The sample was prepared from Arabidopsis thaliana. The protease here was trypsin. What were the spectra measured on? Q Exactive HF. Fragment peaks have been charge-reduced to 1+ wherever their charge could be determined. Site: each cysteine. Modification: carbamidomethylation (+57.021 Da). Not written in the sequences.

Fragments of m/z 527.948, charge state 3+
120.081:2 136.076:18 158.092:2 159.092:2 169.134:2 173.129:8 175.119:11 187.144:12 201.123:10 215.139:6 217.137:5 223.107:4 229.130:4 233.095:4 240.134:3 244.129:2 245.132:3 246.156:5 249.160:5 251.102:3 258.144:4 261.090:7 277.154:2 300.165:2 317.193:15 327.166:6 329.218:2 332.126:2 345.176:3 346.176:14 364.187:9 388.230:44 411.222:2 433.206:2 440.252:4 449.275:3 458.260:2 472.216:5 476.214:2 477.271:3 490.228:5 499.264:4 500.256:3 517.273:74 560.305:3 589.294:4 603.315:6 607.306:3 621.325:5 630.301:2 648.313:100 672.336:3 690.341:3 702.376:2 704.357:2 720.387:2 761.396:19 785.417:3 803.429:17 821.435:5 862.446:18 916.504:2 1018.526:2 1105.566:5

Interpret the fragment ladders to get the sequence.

The neutral mass of the precursor (m/z 527.948, 3+) is 1580.822 Da.

y ions in order from the C-terminus, measured from water plus a proton (19.018):
y1 175.119: +156.101 = R
y2 246.156: +71.037 = A
y3 317.193: +71.037 = A
y4 388.230: +71.037 = A
y5 517.273: +129.043 = E
y6 648.313: +131.040 = M
y7 761.396: +113.083 = L/I
y8 862.446: +101.050 = T
y10 1018.526: +156.080 = a gap that could be G + V
y11 1105.566: +87.040 = S
MH+ exceeds the last y ion by 476.26, corresponding to an unassigned stretch

b series, read from the N-terminus, starting from a proton (1.007):
b2 201.123: +200.116 = a gap that could be L/I + S, or T + V
b3 364.187: +163.064 = Y
b4 477.271: +113.084 = L/I
b6 621.325: +144.054 = a gap that could be G + S
b7 720.387: +99.062 = V
b8 821.435: +101.048 = T

b 621.325 plus y 1018.526 differs from the neutral mass plus two protons by 57.01 = G

What the steps support is {200.116}YLSGVTLMEAAAR; they leave the rest open. Read L as L or I.

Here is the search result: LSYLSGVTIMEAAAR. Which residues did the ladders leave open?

200.116: LS, 200.116 by calculation
The whole peptide comes to 1580.823 Da, against 1580.822 measured.

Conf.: almost certain
Assigned peaks: 175.119 [y1 +R] | 246.156 [y2 +A] | 317.193 [y3 +A] | 388.230 [y4 +A] | 517.273 [y5 +E] | 648.313 [y6 +M] | 761.396 [y7 +I] | 862.446 [y8 +T] | 1018.526 [y10 +GV] | 1105.566 [y11 +S] | 201.123 [b2 +LS] | 364.187 [b3 +Y] | 477.271 [b4 +L] | 621.325 [b6 +SG] | 720.387 [b7 +V] | 821.435 [b8 +T] | 158.092 [y1-NH3] | 229.130 [y2-NH3] | 300.165 [y3-NH3] | 499.264 [y5-H2O] | 630.301 [y6-H2O] | 346.176 [b3-H2O] | 603.315 [b6-H2O] | 702.376 [b7-H2O] | 803.429 [b8-H2O] | 173.129 [a2] | 449.275 [a4] | 187.144 [TI-CO internal] | 215.139 [TI internal] | 217.137 [IM-CO internal] | 223.107 [SY-CO internal] | 233.095 [ME-CO internal] | 240.134 [LSG-H2O internal] | 244.129 [SGV internal] | 245.132 [IM internal] | 249.160 [YL-CO internal] | 251.102 [SY internal] | 258.144 [LSG internal] | 261.090 [ME internal] | 277.154 [YL internal] | 332.126 [MEA internal] | 345.176 [SGVT internal] | 136.076 [imm(Y)]